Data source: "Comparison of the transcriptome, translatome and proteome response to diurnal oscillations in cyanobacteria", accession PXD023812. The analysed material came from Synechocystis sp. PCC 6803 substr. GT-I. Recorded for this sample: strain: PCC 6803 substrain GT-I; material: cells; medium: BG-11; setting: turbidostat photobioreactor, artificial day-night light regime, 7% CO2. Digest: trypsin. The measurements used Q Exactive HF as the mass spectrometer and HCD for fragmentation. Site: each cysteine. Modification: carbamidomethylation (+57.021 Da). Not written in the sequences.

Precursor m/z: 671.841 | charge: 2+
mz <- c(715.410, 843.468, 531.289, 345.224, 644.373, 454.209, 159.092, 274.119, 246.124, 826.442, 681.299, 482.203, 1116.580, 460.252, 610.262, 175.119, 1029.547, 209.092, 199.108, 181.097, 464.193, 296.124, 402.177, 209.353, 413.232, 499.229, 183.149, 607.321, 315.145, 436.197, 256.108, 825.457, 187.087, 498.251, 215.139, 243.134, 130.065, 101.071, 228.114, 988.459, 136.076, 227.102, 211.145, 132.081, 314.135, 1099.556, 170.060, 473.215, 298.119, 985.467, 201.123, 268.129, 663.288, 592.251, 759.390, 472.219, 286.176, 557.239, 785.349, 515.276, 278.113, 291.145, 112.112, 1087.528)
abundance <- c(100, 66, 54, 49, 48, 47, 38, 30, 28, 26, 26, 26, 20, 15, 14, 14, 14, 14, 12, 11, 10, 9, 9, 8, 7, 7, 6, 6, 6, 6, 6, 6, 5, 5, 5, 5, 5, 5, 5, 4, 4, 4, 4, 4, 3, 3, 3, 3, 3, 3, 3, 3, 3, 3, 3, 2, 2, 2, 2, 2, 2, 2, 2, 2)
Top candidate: EPSWQAIADGIR
Confidence: 0.99
Lower-ranked matches: none found
Elemental formula: C59H91N17O19 | Matched intensity: 79% | Taxon: Synechocystis sp. | Order not shown by the fragments: G10-I11
Assignments: Q immonium = 101.071, W immonium = 159.092, y(1) = 175.119, a(2) = 199.108, b(2)-H2O = 209.092, b(2) = 227.102, SW-CO internal = 246.124, SW-H2O internal = 256.108, SW internal = 274.119, b(3)-H2O = 296.124, b(3) = 314.135, WQ internal = 315.145, y(3) = 345.224, SWQ internal = 402.177, y(8)-H2O^2+ = 413.232, y(4) = 460.252, SWQA internal = 473.215, b(4)-H2O = 482.203, PSWQ internal = 499.229, y(9)^2+ = 515.276, y(5) = 531.289, y(11)^2+ = 607.321, b(5)-H2O = 610.262, y(6) = 644.373, b(6)-H2O = 681.299, y(7) = 715.410, y(8)-H2O = 825.457, y(8)-NH3 = 826.442, y(8) = 843.468, y(9) = 1029.547, y(10)-NH3 = 1099.556, y(10) = 1116.580